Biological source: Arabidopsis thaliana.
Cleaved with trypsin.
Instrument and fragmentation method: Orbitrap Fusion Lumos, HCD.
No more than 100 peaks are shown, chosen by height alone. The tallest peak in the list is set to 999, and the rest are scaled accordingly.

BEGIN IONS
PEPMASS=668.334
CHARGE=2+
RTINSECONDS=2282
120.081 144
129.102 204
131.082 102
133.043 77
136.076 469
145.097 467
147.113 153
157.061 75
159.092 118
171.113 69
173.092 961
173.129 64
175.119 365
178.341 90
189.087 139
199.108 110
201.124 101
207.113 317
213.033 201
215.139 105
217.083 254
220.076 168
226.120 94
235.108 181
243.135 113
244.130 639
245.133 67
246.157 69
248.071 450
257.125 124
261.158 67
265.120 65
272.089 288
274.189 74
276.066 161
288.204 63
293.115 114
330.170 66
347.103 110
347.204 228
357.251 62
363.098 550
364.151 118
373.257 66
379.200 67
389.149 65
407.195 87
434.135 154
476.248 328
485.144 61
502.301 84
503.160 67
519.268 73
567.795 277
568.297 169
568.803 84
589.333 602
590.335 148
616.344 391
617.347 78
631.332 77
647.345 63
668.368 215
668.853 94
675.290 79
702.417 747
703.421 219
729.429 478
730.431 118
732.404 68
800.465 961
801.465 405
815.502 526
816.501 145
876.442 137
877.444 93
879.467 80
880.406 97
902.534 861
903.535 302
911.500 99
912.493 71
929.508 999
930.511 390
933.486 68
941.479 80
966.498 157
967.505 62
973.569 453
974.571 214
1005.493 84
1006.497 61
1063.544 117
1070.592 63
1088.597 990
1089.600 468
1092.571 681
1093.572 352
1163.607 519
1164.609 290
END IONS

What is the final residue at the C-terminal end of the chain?
R, arginine.

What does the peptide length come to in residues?
Residue count: 12.

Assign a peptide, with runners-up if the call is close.
SC[+57.0215]DASLLLETAR
Conf.: 99%

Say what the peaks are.
- y1, 175.12
- y2, 246.16
- y3, 347.20
- y4, 476.25
- y5, 589.33
- y6, 702.42
- y7, 815.50
- y8, 902.53
- y9, 973.57
- y10, 1088.60
- b2, 248.07
- b3, 363.10
- b4, 434.14
- y10-H2O, 1070.59
- b5-H2O, 503.16
- a2, 220.08
- int(C[+57.0215]DA), 347.10
- C(cam) immonium, 133.04
- y5 M+1, 590.34
- y6 M+1, 703.42
- y7 M+1, 816.50
- y8 M+1, 903.54
- y9 M+1, 974.57
- y10 M+1, 1089.60
Probable second peptide in the scan: TAAYEALNEVVR/2 at m/z 668.35, with b2 173.09, b3 244.13, y2 274.19, y3 373.26, b4 407.20, y4 502.30, y5 616.34, y6 729.43, y7 800.47, y8 929.51, y9 1092.57, y10 1163.61